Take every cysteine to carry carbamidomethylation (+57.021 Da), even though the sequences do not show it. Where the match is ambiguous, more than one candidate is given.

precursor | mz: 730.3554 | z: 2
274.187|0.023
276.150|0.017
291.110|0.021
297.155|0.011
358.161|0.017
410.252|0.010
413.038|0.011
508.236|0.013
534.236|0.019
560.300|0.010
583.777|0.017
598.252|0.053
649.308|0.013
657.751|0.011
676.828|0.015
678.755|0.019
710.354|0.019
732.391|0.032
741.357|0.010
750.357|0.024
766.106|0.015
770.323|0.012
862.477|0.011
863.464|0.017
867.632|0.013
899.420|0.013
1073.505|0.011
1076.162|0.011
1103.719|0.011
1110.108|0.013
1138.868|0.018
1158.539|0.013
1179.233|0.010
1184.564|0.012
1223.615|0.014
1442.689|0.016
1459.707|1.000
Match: YLSPDATVSTEVR with a sodium ion in place of a proton (+21.982 Da) (unlocalised)
Probability: 25%
Measured neutral mass: 1458.696 Da
Peak annotations:
274.187	y2
862.477	y8
598.252	b5
770.323	b7
583.777	y11-NH3++
1459.707	precursor

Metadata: Sample: Homo sapiens. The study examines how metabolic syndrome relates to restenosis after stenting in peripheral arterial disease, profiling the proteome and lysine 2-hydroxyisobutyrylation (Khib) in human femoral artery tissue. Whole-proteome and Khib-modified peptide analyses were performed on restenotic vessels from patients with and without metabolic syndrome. Tissue ground in liquid nitrogen, lysed in Triton X-100 buffer with protease inhibitors, acetone precipitated, trypsin digested, reduced and alkylated, desalted on Strata X SPE; Khib peptide enrichment for the modification analysis; timsTOF Pro LC-MS/MS. The proteins were cleaved with trypsin. These spectra were measured on timsTOF Pro. Charge deconvolution was applied to those fragments whose charge was readable.